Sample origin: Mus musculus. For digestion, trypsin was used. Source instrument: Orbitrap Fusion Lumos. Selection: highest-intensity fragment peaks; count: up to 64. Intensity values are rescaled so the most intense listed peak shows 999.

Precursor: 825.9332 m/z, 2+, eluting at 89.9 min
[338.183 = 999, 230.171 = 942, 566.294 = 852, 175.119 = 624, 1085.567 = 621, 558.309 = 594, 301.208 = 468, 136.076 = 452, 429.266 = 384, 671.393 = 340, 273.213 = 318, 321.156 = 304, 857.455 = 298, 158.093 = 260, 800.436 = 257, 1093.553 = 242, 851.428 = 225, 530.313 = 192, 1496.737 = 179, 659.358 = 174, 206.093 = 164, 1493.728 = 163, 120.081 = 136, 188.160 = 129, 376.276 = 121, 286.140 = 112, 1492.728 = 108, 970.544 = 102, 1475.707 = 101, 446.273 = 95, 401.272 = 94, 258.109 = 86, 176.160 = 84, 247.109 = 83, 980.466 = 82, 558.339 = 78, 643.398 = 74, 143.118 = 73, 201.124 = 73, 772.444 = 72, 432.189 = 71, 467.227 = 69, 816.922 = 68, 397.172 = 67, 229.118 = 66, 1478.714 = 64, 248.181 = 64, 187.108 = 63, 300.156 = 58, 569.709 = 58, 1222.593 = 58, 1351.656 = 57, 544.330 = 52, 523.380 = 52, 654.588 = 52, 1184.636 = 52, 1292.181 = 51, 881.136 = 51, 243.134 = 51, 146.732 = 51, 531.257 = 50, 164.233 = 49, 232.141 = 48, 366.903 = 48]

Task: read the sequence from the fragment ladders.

From precursor m/z 825.9332 and charge 2+, the neutral mass comes to 1649.852 Da.

Here is the y series, read from the C-terminus and starting from water plus a proton (19.018):
y1 175.119: +156.101 = R
y2 338.183: +163.064 = Y
y3 467.227: +129.044 = E
y4 566.294: +99.067 = V
y(n) 851.428: +285.134 = a gap, perhaps E + R, or V + W
y(n) 980.466: +129.038 = E
y(n) 1093.553: +113.087 = L/I
y(n) 1222.593: +129.040 = E
Last y ion to whole peptide (MH+): 428.27 = a gap, perhaps A + Q, after taking off the terminal +229.16

b series from the N-terminal end, starting value H+ (1.007):
b1 301.208: +300.201 = A with the terminal +229.16
b2 429.266: +128.058 = Q
b3 558.309: +129.043 = E
b4 671.393: +113.084 = L/I
b5 800.436: +129.043 = E
b6 857.455: +57.019 = G
b7 970.544: +113.089 = L/I
b8 1085.567: +115.023 = D
b9 1184.636: +99.069 = V
Step from the final b ion to the whole peptide (MH+ - H2O): 448.21 = a gap, not read here

The spectrum is assigned to [+229.1629]-AQELEGLDVEYR, calculated mass 1649.846 Da. The mass differences alone cannot distinguish L from I.

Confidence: 99%
Ion assignments: y1 = 175.119, y2 = 338.183, y3 = 467.227, y4 = 566.294, y7 = 851.428, y8 = 980.466, y9 = 1093.553, y10 = 1222.593, b1 = 301.208, b2 = 429.266, b3 = 558.309, b4 = 671.393, b5 = 800.436, b6 = 857.455, b7 = 970.544, b8 = 1085.567, b9 = 1184.636, y1-NH3 = 158.093, y2-NH3 = 321.156, a1 = 273.213, a2 = 401.272, a3 = 530.313, a4 = 643.398, a5 = 772.444, prec-H2O^2+ = 816.922, int(LD-CO) = 201.124, int(LD) = 229.118, int(EL) = 243.134, int(QE) = 258.109, int(GLD) = 286.140, int(LEG) = 300.156, Y immonium = 136.076, cleaved tag = 230.171